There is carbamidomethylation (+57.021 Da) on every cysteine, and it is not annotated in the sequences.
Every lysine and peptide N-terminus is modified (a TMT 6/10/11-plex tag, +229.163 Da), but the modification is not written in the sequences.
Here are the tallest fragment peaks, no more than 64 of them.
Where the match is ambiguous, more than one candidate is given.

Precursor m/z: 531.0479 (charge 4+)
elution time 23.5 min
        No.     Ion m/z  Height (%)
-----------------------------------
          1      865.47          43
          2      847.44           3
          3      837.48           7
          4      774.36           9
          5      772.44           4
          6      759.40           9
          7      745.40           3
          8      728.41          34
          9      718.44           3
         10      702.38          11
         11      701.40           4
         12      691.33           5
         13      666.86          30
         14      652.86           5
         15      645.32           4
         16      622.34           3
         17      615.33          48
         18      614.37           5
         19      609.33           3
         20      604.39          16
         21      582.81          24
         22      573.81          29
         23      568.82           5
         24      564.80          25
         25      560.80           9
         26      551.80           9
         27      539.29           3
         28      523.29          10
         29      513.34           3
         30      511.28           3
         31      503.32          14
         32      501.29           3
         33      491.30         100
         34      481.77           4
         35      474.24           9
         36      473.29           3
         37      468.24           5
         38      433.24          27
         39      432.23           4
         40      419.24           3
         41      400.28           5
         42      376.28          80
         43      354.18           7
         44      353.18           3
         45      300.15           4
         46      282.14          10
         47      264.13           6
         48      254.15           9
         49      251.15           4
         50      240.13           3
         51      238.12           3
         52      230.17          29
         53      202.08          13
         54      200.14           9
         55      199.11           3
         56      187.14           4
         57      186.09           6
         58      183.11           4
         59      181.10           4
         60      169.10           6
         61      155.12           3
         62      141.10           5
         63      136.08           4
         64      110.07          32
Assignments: 376.28 is y1 | 491.30 is y2 | 604.39 is y3 | 615.33 is b4 | 728.41 is b5 | 865.47 is b6 | 433.24 is b6²⁺ | 481.77 is b7²⁺ | 582.81 is b9²⁺ | 666.86 is b11²⁺ | 702.38 is b12²⁺ | 759.40 is b13²⁺ | 473.29 is y2-H2O | 701.40 is y4-NH3 | 772.44 is y5-NH3 | 523.29 is b8-H2O²⁺ | 573.81 is b9-H2O²⁺ | 622.34 is b10-H2O²⁺ | 837.48 is a6 | 141.10 is PA-CO internal | 169.10 is PA internal | 181.10 is PT-H2O internal | 186.09 is AN internal | 199.11 is PT internal | 240.13 is PAA internal | 251.15 is IH internal | 300.15 is ADI internal | 354.18 is PAAN internal | 468.24 is PTTPA internal | 539.29 is PTTPAA internal | 110.07 is immonium H | 230.17 is cleaved tag
Match: AQADIHPTTPAANIDK (prob. 99%)
Modified residues: only the fixed ones
Chemical formula: C87[13C]8H155N23[15N]2O29
Monoisotopic mass: 2120.1632 Da
Cleavages seen: 10 of 15
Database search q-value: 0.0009
Protein: TlpA family protein disulfide reductase (EU348_02095, A0A411DI17)
Location: 287-302
Specificity: one end was not made by the enzyme
Stretches of unproven order: A1-D4, P10-A11

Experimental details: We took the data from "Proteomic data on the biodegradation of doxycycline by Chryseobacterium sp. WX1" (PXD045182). Origin (species): Chryseobacterium sp. P567. Sample conditions: strain: WX1; material: cells; time: 24 h; medium: doxycycline degradation medium. For digestion, trypsin was used. Acquired on Orbitrap Exploris 480 with HCD.